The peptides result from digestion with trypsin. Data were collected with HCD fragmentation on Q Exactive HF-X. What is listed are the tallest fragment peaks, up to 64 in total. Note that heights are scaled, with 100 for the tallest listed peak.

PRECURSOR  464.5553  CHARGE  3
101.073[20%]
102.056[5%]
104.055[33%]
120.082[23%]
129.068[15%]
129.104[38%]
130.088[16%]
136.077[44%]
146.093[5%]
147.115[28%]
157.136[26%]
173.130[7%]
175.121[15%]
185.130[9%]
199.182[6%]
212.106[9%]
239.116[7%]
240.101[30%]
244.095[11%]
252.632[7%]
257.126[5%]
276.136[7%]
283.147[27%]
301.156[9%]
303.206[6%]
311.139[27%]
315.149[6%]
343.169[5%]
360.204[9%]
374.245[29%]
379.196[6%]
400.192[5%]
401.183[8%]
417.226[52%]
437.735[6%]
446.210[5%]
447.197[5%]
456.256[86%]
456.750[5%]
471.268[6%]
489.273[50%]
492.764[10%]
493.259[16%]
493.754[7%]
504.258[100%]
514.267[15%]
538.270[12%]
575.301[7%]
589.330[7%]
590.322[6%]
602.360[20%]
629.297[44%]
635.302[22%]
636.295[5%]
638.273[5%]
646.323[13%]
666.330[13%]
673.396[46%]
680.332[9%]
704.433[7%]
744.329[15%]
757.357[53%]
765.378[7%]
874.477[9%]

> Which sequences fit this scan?
DRELDQMSGGQR
Confidence in the match: 0.99

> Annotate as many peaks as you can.
101.073  imm Q
102.056  imm E
104.055  imm M
175.121  y1
252.632  y5^2
315.149  b5^2
360.204  y3
401.183  b3
417.226  y4
504.258  y5
514.267  b4
629.297  b5
635.302  y6
757.357  b6
Probably mixed in: QQAIDAGVK, 2+, precursor 465.26. Ions: y1 147.115, b2 257.126, y3 303.206, y4 374.245, y5 489.273, y6 602.360, y7 673.396